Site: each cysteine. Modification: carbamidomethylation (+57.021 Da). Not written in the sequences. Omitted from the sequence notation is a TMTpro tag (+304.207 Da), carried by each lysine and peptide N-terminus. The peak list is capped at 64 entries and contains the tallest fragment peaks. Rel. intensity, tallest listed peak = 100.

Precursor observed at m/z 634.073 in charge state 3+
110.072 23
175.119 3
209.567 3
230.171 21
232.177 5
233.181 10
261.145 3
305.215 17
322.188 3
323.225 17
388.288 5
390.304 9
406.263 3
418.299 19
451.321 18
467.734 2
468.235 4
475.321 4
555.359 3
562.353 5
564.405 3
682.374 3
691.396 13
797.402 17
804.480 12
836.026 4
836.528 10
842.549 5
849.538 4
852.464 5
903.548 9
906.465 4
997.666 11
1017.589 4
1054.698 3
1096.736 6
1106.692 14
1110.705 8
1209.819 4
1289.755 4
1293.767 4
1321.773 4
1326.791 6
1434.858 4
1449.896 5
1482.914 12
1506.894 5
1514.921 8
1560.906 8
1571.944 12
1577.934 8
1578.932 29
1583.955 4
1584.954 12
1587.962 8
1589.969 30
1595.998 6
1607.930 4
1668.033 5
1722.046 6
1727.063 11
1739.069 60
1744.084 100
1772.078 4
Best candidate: LGSELVNKK (confidence 99%)
Modified residues: only the fixed ones; Formula: C67[13C]21H153N15[15N]6O23; Calculated mass: 1899.1975 Da; Intensity explained: 22%; Source protein: Myomesin-1-like (LOC103061972, A0A9F2QWU4); Position in protein: 107-115; Precursor neutral mass: 1899.197 Da; Stretches of unproven order: none
Peaks accounted for: 451.321 is y1; 997.666 is y3; 1096.736 is y4; 1209.819 is y5; 1482.914 is y8; 418.299 is b1; 475.321 is b2; 562.353 is b3; 691.396 is b4; 804.480 is b5; 903.548 is b6; 1017.589 is b7; 1449.896 is b8; 390.304 is a1; 305.215 is intact tag

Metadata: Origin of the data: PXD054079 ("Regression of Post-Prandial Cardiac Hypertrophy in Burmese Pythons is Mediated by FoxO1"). The sample was prepared from Python bivittatus. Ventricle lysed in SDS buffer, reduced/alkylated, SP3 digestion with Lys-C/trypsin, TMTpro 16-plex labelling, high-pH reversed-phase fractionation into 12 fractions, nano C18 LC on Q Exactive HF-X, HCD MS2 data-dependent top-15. Sample conditions: material: heart ventricle tissue; mixed: pooled feeding timepoints (TMT multiplex). Enzymatic digestion was performed using trypsin. The mass spectrometer used for acquisition was Q Exactive HF-X. The software merged each recognised isotope cluster into one peak at charge 1.